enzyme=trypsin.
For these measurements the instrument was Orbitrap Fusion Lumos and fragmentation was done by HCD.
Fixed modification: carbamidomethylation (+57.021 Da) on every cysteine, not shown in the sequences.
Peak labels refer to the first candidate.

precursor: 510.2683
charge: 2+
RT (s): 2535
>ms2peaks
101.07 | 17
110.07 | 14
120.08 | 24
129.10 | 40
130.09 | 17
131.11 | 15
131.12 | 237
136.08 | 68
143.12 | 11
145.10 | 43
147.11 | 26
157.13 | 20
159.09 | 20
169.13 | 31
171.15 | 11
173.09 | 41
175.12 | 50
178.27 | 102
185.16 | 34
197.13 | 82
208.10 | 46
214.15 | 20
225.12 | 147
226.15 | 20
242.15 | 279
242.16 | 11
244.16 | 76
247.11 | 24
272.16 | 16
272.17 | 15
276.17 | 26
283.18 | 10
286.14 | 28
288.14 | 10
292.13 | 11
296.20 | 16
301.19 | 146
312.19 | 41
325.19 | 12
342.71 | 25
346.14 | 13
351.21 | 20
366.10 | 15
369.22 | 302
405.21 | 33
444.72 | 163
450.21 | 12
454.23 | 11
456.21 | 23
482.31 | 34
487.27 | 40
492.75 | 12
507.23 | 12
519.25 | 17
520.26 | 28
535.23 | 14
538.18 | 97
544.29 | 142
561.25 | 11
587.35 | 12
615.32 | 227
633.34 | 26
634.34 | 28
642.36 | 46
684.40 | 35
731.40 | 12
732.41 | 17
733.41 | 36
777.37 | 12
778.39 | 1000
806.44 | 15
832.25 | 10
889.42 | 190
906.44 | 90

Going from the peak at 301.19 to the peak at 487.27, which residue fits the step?
The step is 186.08; tryptophan (W) has residue mass 186.08 and matches it.

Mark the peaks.
147.11: y1, 244.16: y2, 301.19: y3, 487.27: y4, 544.29: y5, 615.32: y6, 778.39: y7, 906.44: y8, 242.15: b2, 405.21: b3, 129.10: y1-H2O, 130.09: y1-NH3, 226.15: y2-H2O, 283.18: y3-H2O, 889.42: y8-NH3, 225.12: b2-NH3, 214.15: a2, 292.13: internal-QY, 101.07: immonium Q, 136.08: immonium Y, 159.09: immonium W

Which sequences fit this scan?
1. LQYAGWGPK, probability 0.99